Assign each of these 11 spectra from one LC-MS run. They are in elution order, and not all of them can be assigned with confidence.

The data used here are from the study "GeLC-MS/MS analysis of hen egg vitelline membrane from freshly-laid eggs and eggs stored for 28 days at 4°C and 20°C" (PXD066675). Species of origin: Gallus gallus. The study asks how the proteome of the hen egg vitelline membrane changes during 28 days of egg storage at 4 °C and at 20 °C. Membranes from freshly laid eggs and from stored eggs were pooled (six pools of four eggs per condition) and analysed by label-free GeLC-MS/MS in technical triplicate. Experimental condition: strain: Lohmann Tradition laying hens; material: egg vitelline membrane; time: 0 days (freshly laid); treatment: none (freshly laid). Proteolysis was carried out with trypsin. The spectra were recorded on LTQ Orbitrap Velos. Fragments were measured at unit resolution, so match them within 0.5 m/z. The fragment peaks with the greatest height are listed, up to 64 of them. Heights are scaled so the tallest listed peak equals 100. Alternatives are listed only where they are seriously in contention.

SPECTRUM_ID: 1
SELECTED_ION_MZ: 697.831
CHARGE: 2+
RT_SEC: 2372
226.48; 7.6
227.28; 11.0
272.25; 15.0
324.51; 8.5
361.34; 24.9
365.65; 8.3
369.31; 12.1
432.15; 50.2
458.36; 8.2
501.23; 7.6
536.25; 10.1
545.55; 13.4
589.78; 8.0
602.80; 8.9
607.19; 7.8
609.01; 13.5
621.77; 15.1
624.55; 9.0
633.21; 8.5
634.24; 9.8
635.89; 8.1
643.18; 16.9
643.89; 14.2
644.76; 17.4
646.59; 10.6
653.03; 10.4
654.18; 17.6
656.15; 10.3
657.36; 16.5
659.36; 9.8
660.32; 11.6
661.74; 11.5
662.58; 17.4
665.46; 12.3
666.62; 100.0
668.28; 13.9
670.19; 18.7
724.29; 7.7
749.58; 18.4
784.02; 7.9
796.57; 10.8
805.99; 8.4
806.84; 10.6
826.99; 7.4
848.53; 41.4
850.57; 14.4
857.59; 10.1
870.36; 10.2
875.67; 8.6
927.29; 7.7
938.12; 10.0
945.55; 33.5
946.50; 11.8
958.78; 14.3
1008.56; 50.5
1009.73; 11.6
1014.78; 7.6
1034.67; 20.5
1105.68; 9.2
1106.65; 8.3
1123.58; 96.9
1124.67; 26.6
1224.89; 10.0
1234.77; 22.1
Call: [+57.0215]-LTDC[+57.0215]SDTIASVR
How sure: probable, 85%
Fragment annotation: y3 (361.34), y4 (432.15), y5 (545.55), y6 (646.59), y8 (848.53), y9 (1008.56), y10 (1123.58), y11 (1224.89), b2 (272.25), b5 (634.24), b7 (850.57), b9 (1034.67), y10-H2O (1105.68), b3-H2O (369.31), b8-H2O (945.55), b8-H2O M+1 (946.50), y9 M+1 (1009.73), y10 M+1 (1124.67)

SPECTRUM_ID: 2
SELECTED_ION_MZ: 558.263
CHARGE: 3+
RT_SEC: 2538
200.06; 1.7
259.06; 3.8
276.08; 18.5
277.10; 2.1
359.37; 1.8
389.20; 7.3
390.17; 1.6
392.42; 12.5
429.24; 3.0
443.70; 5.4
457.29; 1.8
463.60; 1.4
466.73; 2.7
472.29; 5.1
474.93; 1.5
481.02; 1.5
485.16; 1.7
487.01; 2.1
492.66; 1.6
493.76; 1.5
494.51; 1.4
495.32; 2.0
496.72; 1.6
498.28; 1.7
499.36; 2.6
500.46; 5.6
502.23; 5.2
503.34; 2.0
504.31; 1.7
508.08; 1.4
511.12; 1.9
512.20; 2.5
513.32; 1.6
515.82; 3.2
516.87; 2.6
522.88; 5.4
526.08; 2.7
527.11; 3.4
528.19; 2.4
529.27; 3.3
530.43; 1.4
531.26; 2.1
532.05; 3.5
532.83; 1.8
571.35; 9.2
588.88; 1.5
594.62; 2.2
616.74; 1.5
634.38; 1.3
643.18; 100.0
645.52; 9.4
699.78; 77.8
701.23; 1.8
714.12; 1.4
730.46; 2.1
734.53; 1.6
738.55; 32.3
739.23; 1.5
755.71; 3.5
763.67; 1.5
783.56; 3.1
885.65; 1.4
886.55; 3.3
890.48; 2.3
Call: FQLPC[+57.0215]EDPDNPGKR
How sure: probable, 90%
Fragment annotation: y5 (571.35), y7 (783.56), y7++ (392.42), y11++ (643.18), y12++ (699.78), b2 (276.08), b3 (389.20), b7 (890.48), b2-NH3 (259.06), b3 M+1 (390.17)

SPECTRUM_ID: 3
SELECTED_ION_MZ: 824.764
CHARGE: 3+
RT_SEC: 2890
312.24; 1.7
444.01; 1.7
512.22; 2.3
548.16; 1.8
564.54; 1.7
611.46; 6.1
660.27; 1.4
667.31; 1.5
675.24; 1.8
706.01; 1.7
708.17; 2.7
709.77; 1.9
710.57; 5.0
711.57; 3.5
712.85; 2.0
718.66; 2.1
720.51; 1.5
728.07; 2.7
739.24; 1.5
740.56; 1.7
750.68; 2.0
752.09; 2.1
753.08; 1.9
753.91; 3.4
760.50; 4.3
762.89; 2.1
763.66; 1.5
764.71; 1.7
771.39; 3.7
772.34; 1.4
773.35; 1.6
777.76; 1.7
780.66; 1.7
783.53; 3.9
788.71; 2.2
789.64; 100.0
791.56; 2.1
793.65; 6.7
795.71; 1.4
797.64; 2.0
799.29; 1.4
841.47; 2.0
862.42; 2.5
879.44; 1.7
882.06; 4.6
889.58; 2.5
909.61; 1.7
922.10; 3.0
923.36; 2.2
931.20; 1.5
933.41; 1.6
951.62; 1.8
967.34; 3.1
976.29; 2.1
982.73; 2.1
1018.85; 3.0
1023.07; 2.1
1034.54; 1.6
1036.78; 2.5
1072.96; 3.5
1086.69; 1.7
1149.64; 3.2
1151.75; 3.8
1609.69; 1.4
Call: unidentified

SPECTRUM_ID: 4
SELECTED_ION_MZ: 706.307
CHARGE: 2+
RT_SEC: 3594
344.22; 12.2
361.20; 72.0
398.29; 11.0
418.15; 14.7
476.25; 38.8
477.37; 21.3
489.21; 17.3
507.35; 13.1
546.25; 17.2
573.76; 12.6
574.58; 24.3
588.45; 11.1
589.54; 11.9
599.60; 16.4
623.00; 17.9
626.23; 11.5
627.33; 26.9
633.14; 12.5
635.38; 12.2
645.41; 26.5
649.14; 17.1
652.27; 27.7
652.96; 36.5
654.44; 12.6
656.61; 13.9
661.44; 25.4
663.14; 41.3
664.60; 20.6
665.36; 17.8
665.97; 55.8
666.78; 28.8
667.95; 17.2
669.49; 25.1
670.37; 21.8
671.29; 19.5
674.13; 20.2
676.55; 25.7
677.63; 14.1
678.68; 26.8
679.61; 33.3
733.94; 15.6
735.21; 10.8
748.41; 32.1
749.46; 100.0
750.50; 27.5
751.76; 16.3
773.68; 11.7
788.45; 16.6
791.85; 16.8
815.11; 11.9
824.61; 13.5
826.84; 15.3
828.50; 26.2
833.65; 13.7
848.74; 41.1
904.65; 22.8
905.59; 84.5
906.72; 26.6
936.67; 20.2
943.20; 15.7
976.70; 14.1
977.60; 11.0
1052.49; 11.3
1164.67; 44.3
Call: SC[+57.0215]STAGVC[+57.0215]IN[+0.9840]WR
How sure: confident, 99%
Fragment annotation: y2 (361.20), y3 (476.25), y4 (589.54), y5 (749.46), y6 (848.74), y7 (905.59), y8 (976.70), y10 (1164.67), b5 (507.35), b9 (936.67), b4-H2O (418.15), b6-H2O (546.25), b7-H2O (645.41), y11++ or b7 (663.14), y5 M+1 (750.50), y7 M+1 (906.72), y8 M+1 (977.60)

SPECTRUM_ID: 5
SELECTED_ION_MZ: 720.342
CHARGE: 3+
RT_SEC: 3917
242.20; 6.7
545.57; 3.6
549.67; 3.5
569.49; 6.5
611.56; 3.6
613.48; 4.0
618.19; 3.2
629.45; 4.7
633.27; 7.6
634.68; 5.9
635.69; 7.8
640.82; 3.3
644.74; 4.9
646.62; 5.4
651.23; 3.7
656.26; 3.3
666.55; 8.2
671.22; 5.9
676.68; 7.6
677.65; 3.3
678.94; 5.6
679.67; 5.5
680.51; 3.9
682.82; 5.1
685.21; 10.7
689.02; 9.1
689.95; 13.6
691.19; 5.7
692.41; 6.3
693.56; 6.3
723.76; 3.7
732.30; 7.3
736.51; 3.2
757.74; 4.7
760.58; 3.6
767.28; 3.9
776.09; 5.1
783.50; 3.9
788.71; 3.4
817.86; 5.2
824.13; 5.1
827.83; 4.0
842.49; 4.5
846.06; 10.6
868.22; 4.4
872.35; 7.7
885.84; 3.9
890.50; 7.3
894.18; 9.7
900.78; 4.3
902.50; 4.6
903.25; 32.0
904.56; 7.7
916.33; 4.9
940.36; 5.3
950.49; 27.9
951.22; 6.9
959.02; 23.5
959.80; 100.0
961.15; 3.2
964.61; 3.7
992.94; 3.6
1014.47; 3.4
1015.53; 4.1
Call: LQLNN[+0.9840]LRAEDTGTYYC[+57.0215]AR
How sure: likely, 65%
Alternatives: LQLN[+0.9840]NLRAEDTGTYYC[+57.0215]AR [unlikely, 15%]
Fragment annotation, taking the likeliest candidate: y7 (890.50), y14++ (846.06), y15++ (903.25), y16++ (959.80), b2 (242.20), y15-H2O++ (894.18), y16-H2O++ (950.49)

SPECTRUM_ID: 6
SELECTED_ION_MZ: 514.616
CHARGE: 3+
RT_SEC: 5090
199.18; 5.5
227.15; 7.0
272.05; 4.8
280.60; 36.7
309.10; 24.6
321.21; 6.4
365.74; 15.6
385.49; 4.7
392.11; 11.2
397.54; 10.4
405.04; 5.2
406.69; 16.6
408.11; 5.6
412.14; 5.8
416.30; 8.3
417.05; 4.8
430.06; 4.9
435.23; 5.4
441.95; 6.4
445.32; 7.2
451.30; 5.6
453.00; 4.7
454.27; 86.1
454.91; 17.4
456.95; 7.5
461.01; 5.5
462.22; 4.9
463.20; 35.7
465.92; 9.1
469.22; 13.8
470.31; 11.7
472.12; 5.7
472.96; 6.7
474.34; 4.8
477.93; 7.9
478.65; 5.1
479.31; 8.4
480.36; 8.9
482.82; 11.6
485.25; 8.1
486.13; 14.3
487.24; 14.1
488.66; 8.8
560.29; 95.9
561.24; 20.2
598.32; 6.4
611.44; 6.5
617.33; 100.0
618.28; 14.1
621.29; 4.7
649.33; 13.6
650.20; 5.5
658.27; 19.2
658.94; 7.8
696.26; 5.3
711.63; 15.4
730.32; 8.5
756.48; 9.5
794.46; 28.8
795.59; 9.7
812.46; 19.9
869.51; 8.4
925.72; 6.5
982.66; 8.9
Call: LINAADLTLGPAAC[+71.0371]K
How sure: likely, 70%
Fragment annotation: y2 (321.21), y3 (392.11), y4 (463.20), y5 (560.29), y5++ (280.60), y6 (617.33), y7 (730.32), y7++ (365.74), y8++ (416.30), y9++ (472.96), y13++ (658.27), b2 (227.15), b4 (412.14), b6 (598.32), b8 (812.46), b8++ (406.69), b10 (982.66), b13++ (611.44), y4-H2O (445.32), y13-H2O++ (649.33), b8-H2O (794.46), b9-H2O++ (454.27), b10-H2O++ (482.82), a2 (199.18), y5 M+1 (561.24), y6 M+1 (618.28), b8-H2O M+1 (795.59)

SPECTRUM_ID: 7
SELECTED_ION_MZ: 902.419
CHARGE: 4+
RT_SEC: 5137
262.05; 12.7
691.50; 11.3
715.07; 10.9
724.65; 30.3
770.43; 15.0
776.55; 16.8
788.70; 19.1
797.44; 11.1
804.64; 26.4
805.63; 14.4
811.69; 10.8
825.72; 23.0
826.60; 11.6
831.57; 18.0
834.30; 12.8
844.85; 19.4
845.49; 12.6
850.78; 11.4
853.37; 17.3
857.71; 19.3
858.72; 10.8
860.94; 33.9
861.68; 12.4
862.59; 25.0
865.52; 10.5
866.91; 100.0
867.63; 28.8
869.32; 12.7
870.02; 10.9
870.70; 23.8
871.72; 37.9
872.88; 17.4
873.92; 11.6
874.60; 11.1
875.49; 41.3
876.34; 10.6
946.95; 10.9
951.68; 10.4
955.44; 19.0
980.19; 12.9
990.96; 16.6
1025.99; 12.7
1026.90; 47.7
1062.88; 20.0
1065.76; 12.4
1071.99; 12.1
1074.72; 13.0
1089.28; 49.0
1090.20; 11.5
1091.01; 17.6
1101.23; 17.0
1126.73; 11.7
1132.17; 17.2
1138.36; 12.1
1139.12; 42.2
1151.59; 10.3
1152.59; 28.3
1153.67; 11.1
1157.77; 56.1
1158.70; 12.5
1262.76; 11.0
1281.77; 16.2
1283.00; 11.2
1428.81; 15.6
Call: unassigned

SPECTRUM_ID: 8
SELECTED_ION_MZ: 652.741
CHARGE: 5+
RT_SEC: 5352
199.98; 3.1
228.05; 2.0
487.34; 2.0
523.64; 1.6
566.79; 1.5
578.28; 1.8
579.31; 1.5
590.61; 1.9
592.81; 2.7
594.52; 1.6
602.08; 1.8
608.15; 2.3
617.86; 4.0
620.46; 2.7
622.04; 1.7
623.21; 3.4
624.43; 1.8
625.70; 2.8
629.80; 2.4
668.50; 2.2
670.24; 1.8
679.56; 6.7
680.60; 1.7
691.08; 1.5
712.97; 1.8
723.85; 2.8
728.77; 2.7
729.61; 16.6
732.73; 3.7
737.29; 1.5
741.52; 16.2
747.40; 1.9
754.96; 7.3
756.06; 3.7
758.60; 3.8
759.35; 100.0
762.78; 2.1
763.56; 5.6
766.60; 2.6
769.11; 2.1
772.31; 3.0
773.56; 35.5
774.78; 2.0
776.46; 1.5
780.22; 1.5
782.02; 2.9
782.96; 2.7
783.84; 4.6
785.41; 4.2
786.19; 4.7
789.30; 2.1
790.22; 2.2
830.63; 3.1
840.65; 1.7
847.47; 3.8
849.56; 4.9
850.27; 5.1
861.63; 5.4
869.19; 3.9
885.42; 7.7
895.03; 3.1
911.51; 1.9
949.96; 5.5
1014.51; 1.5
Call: [+57.0215]-AVAGSHPVAVQC[+57.0215]QEAQLVVTVHRDLFGTGR
How sure: possible, 50%
Alternatives: AVAGSH[+57.0215]PVAVQC[+57.0215]QEAQLVVTVHRDLFGTGR [unlikely, 20%]
Fragment annotation, taking the likeliest candidate: y15++ (849.56), y19+++ (729.61), b9 (847.47), b15++ (782.02)

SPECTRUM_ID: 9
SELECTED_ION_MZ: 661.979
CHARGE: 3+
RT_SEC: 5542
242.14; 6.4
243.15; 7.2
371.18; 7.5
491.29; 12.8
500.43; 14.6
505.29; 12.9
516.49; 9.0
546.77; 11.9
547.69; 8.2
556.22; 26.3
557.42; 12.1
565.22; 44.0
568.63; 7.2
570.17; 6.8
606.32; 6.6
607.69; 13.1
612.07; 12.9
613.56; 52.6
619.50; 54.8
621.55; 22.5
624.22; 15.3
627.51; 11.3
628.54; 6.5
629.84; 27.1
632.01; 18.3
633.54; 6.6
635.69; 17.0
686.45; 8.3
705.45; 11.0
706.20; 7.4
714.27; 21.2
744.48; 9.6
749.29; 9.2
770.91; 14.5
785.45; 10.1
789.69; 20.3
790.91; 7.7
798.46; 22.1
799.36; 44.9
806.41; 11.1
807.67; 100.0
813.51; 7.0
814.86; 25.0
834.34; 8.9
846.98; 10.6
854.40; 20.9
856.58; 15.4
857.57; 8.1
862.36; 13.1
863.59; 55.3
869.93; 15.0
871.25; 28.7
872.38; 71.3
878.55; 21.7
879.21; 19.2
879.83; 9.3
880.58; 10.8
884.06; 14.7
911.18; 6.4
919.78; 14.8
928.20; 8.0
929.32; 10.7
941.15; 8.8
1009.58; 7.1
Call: GAIEWEGIESGSVEQAVAK, carrying an aluminium ion in place of three protons (+23.958 Da) at an undetermined site
How sure: probable, 90%
Fragment annotation: y5 (516.49), y7 (744.48), y11++ (565.22), y12++ (621.55), y14++ (714.27), y15++ (807.67), y16++ (872.38), b3 (242.14), b4 (371.18), b6 (686.45), b8 (856.58), b9 (1009.58), b9++ (505.29), b16++ (834.34), b17++ (884.06), y8-H2O (813.51), b8 M+1 (857.57)

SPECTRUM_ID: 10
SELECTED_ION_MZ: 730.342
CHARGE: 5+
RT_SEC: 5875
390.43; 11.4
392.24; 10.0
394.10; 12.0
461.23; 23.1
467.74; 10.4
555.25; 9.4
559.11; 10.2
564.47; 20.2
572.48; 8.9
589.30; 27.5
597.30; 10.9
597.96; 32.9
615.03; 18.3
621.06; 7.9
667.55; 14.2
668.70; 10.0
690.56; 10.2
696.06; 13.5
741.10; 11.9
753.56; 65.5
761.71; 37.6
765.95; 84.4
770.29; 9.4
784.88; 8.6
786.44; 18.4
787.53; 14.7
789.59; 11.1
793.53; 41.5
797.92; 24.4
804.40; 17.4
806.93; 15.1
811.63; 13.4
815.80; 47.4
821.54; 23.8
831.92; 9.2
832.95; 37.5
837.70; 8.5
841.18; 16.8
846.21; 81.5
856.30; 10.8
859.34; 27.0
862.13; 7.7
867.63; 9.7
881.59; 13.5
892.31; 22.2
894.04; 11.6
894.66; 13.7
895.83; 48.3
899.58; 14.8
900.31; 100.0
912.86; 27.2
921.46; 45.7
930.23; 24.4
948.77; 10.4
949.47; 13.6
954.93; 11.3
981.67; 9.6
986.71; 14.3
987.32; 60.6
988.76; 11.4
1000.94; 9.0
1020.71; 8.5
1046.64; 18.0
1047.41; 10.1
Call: [+57.0215]-HGLDNYRGYSLGNWVC[+57.0215]AAKFESNFNTQATNR
How sure: possible, 45%
Alternatives: HGLD[+57.0215]NYRGYSLGNWVC[+57.0215]AAKFESNFNTQATNR [unlikely, 10%]; H[+57.0215]GLDNYRGYSLGNWVC[+57.0215]AAKFESNFNTQATNR [unlikely, 10%]
Fragment annotation, taking the likeliest candidate: y4 (461.23), y5 (589.30), y7 (804.40), y16++ (930.23), y19+++ (753.56), b11++ (667.55), b12++ (696.06), b14++ (846.21), b15++ (895.83), b18++ (1046.64), b21+++ (832.95), b22+++ (862.13)

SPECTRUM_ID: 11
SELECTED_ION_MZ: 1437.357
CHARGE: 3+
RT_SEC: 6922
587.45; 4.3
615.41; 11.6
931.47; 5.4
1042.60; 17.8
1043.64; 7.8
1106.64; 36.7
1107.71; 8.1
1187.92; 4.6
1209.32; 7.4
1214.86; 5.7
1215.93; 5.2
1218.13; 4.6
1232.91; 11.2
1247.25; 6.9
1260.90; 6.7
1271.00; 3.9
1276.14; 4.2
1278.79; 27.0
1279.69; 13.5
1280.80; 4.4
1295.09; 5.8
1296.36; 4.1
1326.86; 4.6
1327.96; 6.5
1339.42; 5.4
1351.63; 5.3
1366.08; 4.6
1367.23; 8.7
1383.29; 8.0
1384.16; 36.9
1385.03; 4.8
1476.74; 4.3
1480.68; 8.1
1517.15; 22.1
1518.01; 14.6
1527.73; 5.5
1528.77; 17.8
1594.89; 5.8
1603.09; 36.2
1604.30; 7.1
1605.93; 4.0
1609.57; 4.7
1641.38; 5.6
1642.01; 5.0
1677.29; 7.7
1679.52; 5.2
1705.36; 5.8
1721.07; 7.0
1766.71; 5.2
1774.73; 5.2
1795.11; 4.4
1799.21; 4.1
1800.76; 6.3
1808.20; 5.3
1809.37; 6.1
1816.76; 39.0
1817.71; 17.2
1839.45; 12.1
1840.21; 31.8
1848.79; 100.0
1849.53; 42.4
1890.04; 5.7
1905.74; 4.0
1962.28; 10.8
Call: NLC[+57.0215]NIPC[+57.0215]SALLSSDITASVNC[+57.0215]AKKIVSDGN[+0.9840]GM[+15.9949]NAWVAWR
How sure: possible, 50%
Alternatives: NLC[+57.0215]NIPC[+57.0215]SALLSSDITASVNC[+57.0215]AKKIVSDGN[+0.9840]GMNAW[+15.9949]VAWR [unlikely, 20%]; NLC[+57.0215]NIPC[+57.0215]SALLSSDITASVNC[+57.0215]AKKIVSDGN[+0.9840]GMNAWVAW[+15.9949]R [unlikely, 15%]
Fragment annotation, taking the likeliest candidate: y9 (1106.64), y11 (1278.79), y13 (1480.68), y23++ (1276.14), y25++ (1383.29), y34++ (1848.79), y34+++ (1232.91), y36++ (1962.28), b5 (615.41), b28++ (1517.15), b30++ (1603.09), y34-H2O++ (1839.45), b14-NH3 (1528.77), b15-NH3 (1642.01), a8 (931.47), y9 M+1 (1107.71), y11 M+1 (1279.69)